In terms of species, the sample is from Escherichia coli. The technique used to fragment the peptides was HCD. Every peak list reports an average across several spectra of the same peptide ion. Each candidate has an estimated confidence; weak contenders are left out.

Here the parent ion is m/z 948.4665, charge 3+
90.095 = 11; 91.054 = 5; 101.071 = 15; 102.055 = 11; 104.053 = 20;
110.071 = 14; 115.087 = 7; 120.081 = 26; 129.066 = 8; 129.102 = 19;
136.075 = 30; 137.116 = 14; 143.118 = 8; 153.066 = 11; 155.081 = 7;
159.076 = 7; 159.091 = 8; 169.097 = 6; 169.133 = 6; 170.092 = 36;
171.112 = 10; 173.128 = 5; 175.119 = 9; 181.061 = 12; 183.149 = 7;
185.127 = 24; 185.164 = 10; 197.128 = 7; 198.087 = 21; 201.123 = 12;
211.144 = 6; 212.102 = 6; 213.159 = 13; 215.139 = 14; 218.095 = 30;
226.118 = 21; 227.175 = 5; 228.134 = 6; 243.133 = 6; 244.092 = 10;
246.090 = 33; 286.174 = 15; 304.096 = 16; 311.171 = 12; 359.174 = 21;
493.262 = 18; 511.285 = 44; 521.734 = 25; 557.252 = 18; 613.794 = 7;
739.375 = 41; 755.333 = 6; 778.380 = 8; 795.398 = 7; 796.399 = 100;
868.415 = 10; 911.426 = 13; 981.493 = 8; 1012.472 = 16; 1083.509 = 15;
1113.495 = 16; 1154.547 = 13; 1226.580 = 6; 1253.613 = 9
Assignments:
101.07	Q immonium
104.05	M immonium
218.10	a2
246.09	b2
359.17	b3
521.73	y9-NH3²⁺
557.25	y10-NH3²⁺
1113.50	y10-NH3
First choice: NMITGAAQM[+57.0215]DGAILVVAATDGPMPQTR[+57.0215] [speculative] or NMITGAAQMDGAILVVAATDGPM[+57.0215]PQTR[+57.0215] [speculative]
These differ only in where the modification sits.